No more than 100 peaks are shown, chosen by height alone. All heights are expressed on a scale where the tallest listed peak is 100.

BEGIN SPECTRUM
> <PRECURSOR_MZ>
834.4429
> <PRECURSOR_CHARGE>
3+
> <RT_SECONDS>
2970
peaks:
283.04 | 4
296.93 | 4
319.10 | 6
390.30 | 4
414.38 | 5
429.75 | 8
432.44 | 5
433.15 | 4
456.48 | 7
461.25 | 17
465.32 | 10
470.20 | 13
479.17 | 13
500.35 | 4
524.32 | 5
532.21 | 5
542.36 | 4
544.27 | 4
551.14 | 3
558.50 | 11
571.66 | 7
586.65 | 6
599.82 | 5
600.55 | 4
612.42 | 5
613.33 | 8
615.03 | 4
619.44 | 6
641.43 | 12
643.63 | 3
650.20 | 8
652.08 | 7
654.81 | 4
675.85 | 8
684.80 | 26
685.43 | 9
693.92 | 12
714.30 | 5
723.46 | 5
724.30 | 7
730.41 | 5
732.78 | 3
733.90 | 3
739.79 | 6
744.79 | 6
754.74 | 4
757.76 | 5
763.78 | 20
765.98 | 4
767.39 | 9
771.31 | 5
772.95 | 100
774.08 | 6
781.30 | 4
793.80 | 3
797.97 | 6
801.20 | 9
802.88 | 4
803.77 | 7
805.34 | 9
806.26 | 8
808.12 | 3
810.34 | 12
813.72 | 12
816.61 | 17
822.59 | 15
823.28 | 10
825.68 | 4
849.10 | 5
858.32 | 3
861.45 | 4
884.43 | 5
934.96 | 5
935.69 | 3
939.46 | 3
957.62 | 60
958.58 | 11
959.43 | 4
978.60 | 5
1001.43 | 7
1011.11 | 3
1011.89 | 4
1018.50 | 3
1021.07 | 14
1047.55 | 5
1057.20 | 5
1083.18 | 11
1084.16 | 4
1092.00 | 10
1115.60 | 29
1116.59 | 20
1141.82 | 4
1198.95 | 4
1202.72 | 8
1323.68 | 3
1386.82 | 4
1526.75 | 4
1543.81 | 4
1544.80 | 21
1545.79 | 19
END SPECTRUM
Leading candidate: EK(tmt)GSVGAVPSGTSPGGVATTAAAGSR (prob. 98%)
Elemental formula: C101[13C]4H178N31[15N]O38; Calculated mass: 2500.3084 Da; Precursor error: -0.6 ppm; Backbone bonds with an ion: 13 of 25; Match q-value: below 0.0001; Protein's organism: Homo sapiens; Measured neutral mass: 2500.307 Da
What each peak is: 772.95: y18++, 957.62: b8, 1115.60: y13, 684.80: b13-H2O++, 1544.80: y18, 1116.59: y13 13C, 1545.79: y18 13C, 461.25: y5, 822.59: y19++, 1021.07: b21++, 479.17: b8++, 813.72: y19-H2O++, 693.92: b13++, 958.58: b8 13C, 558.50: y13++, 1083.18: b23-H2O++, 1092.00: b23++, 805.34: y9, 1202.72: y14, 613.33: b4-H2O, 319.10: y3, 730.41: b5, 532.21: y6, 1141.82: b10, 544.27: b3, 1386.82: b13, 390.30: y4, 1018.50: y12

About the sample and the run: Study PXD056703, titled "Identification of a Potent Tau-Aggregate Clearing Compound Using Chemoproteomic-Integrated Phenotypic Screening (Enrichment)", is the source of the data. The sample analysed here came from Homo sapiens. Sample conditions: strain: SH-SY5Y; material: cell lysate; extract: streptavidin enrichment of probe-labelled proteins. Cleaved with trypsin. Tandem mass spectra were obtained on Orbitrap Fusion Lumos by means of CID fragmentation. Low-resolution MS/MS; allow 0.5 m/z on fragment masses.